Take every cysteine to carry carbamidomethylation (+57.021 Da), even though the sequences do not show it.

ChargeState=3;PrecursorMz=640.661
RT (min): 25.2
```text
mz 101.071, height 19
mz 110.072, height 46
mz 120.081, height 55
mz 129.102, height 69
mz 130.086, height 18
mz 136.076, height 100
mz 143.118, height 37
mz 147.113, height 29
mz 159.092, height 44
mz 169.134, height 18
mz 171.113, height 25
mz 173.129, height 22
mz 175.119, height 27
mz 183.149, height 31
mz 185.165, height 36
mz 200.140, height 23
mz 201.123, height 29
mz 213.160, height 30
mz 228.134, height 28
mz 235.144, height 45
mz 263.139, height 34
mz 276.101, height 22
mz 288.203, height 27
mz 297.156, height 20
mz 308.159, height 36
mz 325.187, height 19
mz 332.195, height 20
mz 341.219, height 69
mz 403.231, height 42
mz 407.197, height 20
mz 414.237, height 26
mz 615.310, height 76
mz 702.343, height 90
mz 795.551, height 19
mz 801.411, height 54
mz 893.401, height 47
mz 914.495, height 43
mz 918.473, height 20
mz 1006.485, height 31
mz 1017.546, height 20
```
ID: TKTDFDNAILVSPDAGGAK 0.90
Modifications: none
Elemental formula: C83H134N22O30
Bonds covered: 8 of 18
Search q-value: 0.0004
Protein match: Ribose-phosphate pyrophosphokinase 4 (PRS4, P38063)
Organism: Saccharomyces cerevisiae
Observed mass: 1918.961 Da
Identified fragments:
```text
mz 101.071, height 19, label ?
mz 110.072, height 46, label ?
mz 120.081, height 55, label F immonium
mz 129.102, height 69, label y_1-18
mz 130.086, height 18, label y_1-17
mz 136.076, height 100, label ?
mz 143.118, height 37, label ?
mz 147.113, height 29, label y_1
mz 159.092, height 44, label ?
mz 169.134, height 18, label ?
mz 171.113, height 25, label ?
mz 173.129, height 22, label ?
mz 175.119, height 27, label ?
mz 183.149, height 31, label ?
mz 185.165, height 36, label ?
mz 200.140, height 23, label y_2-18
mz 201.123, height 29, label y_2-17
mz 213.160, height 30, label ?
mz 228.134, height 28, label ?
mz 235.144, height 45, label ?
mz 263.139, height 34, label ?
mz 276.101, height 22, label ?
mz 288.203, height 27, label ?
mz 297.156, height 20, label ?
mz 308.159, height 36, label y_7^2
mz 325.187, height 19, label ?
mz 332.195, height 20, label y_4
mz 341.219, height 69, label ?
mz 403.231, height 42, label y_5
mz 407.197, height 20, label ?
mz 414.237, height 26, label ?
mz 615.310, height 76, label y_7
mz 702.343, height 90, label y_8
mz 795.551, height 19, label ?
mz 801.411, height 54, label y_9
mz 893.401, height 47, label b_8
mz 914.495, height 43, label y_10
mz 918.473, height 20, label ?
mz 1006.485, height 31, label b_9
mz 1017.546, height 20, label ?
```

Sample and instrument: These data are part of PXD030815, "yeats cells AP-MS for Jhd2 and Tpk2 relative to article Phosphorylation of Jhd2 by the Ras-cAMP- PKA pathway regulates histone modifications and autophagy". Sample origin: Saccharomyces cerevisiae. Sample conditions: material: affinity-purified protein complexes from cell lysate; medium: YPD rich medium; time: grown to OD600 1.0; extract: anti-FLAG or IgG bead affinity purification, on-bead trypsin digest. Proteins were subjected to digestion with trypsin. The fragmentation method was HCD, and the measurements were made on Q Exactive HF.